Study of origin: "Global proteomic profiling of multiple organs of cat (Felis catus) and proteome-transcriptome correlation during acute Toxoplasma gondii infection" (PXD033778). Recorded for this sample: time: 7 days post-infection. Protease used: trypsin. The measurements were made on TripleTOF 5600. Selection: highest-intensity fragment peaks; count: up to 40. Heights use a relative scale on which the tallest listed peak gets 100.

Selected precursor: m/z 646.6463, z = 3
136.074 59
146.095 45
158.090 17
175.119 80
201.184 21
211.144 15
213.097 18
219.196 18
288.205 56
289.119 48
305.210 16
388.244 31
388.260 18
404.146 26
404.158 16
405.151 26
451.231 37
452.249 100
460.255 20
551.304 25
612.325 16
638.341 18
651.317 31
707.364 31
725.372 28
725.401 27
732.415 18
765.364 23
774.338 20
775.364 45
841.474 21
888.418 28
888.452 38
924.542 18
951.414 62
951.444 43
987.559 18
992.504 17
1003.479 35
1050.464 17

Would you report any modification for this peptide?
The answer is yes: an iTRAQ 8-plex tag on the N-terminus and oxidation on M1.

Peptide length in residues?
Length: 14 residues.

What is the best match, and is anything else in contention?
[+304.2054]-M[+15.9949]VSSYVGENAEFER
Probability: 99%

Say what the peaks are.
136.07 is Imm-Y | 158.09 is y1-NH3 | 175.12 is y1 | 451.23 is y3 | 452.25 is b1 | 638.34 is b3 | 651.32 is y5 | 707.36 is b4-H2O | 725.37 is b4 | 765.36 is y6 | 888.45 is b5 | 951.41 is y8

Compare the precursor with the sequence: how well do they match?
The m/z calculates to 646.6454, so the error is +1.4 ppm.

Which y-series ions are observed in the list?
y1, y3, y5, y6 and y8.